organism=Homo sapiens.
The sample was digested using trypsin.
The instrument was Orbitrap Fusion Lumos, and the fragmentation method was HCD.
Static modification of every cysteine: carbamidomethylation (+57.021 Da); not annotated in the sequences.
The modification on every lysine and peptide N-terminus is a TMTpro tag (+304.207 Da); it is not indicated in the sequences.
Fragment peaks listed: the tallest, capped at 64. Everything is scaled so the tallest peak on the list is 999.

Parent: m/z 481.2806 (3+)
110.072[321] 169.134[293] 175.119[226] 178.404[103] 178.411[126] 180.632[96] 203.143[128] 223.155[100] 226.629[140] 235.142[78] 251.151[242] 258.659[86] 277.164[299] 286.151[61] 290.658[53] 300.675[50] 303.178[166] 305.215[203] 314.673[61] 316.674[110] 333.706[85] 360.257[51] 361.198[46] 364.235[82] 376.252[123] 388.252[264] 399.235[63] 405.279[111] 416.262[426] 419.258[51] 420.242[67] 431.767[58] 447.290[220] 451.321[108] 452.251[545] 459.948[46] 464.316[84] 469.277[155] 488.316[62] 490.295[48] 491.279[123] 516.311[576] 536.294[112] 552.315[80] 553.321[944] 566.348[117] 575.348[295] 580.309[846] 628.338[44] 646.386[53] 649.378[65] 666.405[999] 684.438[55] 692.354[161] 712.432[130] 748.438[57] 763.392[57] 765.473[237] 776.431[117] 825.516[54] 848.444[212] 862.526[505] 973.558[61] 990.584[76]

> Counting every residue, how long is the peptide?
It has 9 residues.

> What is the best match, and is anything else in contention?
M(ox)QPVIHLQR [firm, 99%]

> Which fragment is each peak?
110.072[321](Imm-H) 169.134[293](?) 175.119[226](y1) 178.404[103](?) 178.411[126](?) 180.632[96](?) 203.143[128](?) 223.155[100](IH-CO internal) 226.629[140](?) 235.142[78](?) 251.151[242](IH internal) 258.659[86](?) 277.164[299](y4++) 286.151[61](y2-NH3) 290.658[53](?) 300.675[50](?) 303.178[166](y2) 305.215[203](tag ion) 314.673[61](?) 316.674[110](?) 333.706[85](y5++) 360.257[51](?) 361.198[46](?) 364.235[82](IHL internal) 376.252[123](?) 388.252[264](?) 399.235[63](y3-NH3) 405.279[111](?) 416.262[426](y3) 419.258[51](?) 420.242[67](?) 431.767[58](y7++) 447.290[220](?) 451.321[108](?) 452.251[545](b1) 459.948[46](precursor-CH4SO+++) 464.316[84](?) 469.277[155](?) 488.316[62](?) 490.295[48](?) 491.279[123](?) 516.311[576](b2-CH4SO) 536.294[112](y4-NH3) 552.315[80](a2) 553.321[944](y4) 566.348[117](?) 575.348[295](?) 580.309[846](b2) 628.338[44](?) 646.386[53](?) 649.378[65](?) 666.405[999](y5) 684.438[55](?) 692.354[161](?) 712.432[130](b4-CH4SO) 748.438[57](a4) 763.392[57](?) 765.473[237](y6) 776.431[117](b4) 825.516[54](b5-CH4SO) 848.444[212](?) 862.526[505](y7) 973.558[61](y8-NH3) 990.584[76](y8)

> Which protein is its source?
Kinetochore-associated protein NSL1 homolog (NSL1, Q96IY1), residues 207 to 215.

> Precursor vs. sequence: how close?
Against the calculated m/z of 481.2805, the error is +0.3 ppm.

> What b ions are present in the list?
b1, b2 and b4.